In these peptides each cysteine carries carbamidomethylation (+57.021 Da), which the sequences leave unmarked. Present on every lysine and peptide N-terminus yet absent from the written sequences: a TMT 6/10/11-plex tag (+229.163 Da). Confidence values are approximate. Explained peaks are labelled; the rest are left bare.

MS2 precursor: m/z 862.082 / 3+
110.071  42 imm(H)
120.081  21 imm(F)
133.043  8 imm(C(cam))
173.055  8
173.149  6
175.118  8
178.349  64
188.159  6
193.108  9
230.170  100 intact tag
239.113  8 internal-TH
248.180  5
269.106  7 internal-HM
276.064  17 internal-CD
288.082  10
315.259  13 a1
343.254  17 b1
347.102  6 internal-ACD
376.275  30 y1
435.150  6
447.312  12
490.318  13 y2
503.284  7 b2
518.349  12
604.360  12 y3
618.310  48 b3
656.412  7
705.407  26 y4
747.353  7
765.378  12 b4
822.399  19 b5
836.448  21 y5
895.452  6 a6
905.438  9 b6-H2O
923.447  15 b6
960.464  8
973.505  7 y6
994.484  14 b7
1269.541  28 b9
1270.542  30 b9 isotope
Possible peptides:
1. ICDFGTACDIQTHMTNNK - 0.99
Modified residues: only the fixed ones
Calculated mass: 2583.2286 Da
Explained intensity: 76%
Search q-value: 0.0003
Precursor neutral mass: 2583.224 Da

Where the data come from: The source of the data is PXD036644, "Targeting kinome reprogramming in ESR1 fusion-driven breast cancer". Species in the dataset: Homo sapiens and Mus musculus. The sample: material: patient-derived xenograft tumor; clinical group: ER-positive breast cancer; fraction: 05. The proteins had been digested by trypsin. Fragment spectra were generated by HCD and measured on LTQ Orbitrap.